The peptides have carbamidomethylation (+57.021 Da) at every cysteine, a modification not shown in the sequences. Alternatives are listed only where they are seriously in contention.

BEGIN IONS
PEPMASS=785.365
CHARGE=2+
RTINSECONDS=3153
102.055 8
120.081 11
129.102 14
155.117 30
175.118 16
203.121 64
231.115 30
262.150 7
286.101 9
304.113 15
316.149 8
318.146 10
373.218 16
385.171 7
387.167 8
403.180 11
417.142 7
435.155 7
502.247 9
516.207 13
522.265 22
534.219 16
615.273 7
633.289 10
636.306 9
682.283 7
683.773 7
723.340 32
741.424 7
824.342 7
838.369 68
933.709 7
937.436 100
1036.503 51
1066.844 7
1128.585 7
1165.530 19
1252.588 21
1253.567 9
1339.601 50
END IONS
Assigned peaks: 175.118: y1; 262.150: y2; 522.265: y4; 636.306: y5; 723.340: y6; 838.369: y7; 937.436: y8; 1036.503: y9; 1165.530: y10; 1252.588: y11; 1339.601: y12; 231.115: b2; 318.146: b3; 534.219: b5; 633.289: b6; 387.167: b4-H2O; 516.207: b5-H2O; 615.273: b6-H2O; 203.121: a2; 286.101: internal SSE-H2O; 304.113: internal SSE; 316.149: internal SEV; 403.180: internal SSEV; 435.155: internal MSSE; 102.055: immonium E
Best match: VMSSEVVDSNPYSR 0.99
Modifications: none
Calculated mass: 1568.7141 Da
Bonds covered: 11 of 13
Observed mass: 1568.715 Da

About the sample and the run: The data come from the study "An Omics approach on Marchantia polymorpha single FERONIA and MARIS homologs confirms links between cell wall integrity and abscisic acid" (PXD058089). The sample was taken from Marchantia polymorpha. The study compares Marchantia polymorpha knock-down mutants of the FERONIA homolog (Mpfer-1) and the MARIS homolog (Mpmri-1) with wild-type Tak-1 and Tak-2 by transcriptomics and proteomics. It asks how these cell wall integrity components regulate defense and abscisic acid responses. Experimental condition: run type: fraction series; material: thallus with rhizoids; pooled conditions: Tak-1, Tak-2, Mpfer-1, Mpmri-1; extract: strong cation exchange fractionation; fraction: SCX fraction 5. Enzymatic digestion was performed using trypsin. Spectra were recorded on Q Exactive Plus using HCD fragmentation.